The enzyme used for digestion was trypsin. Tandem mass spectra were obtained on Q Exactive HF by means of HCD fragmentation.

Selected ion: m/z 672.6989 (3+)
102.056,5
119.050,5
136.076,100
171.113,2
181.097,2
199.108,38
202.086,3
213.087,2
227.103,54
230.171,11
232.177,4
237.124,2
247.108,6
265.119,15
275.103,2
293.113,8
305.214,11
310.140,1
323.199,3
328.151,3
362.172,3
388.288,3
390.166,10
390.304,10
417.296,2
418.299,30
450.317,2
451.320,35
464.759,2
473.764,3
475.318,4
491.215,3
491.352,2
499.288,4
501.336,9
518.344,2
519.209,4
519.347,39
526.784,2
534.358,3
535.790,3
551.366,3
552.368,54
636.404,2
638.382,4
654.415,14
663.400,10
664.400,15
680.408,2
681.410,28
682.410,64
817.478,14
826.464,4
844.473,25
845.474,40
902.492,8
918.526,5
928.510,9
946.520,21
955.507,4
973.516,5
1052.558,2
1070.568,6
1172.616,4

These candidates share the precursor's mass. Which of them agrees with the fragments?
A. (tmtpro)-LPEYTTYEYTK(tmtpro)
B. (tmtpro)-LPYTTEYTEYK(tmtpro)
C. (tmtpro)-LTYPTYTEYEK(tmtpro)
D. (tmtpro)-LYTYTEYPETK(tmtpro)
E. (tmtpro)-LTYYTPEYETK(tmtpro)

E
The b and y ions that match come to 5 for A, 4 for B, 5 for C, 9 for D and 13 for E.

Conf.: confident, 99%
Marked peaks: Y immonium (136.08), b3 (682.41), y2 (552.37), internal PE (227.10), b4 (845.47), b2 (519.35), internal TP (199.11), y1 (451.32), b1 (418.30), y3 (681.41), y4 (844.47), b5 (946.52), b3-H2O (664.40), internal TY (265.12), a4 (817.48), a3 (654.42), tag ion (305.21), a1 (390.30), y3-H2O (663.40), internal PEY (390.17), b5-H2O (928.51), b2-H2O (501.34), internal EY (293.11), y6 (1070.57), internal TY-H2O (247.11), y5 (973.52), a5 (918.53), E immonium (102.06), internal PEYE (519.21), b7 (1172.62), y4-H2O (826.46), y5-H2O (955.51), internal TPE (328.15), y2-H2O (534.36), internal YTPE (491.22), y6 2+ (535.79), internal YTP (362.17), internal EY-H2O (275.10), a2 (491.35), internal TP-CO (171.11), internal TY-CO (237.12), y6-H2O 2+ (526.78), internal TP-H2O (181.10), y6-H2O (1052.56), internal TPE-H2O (310.14)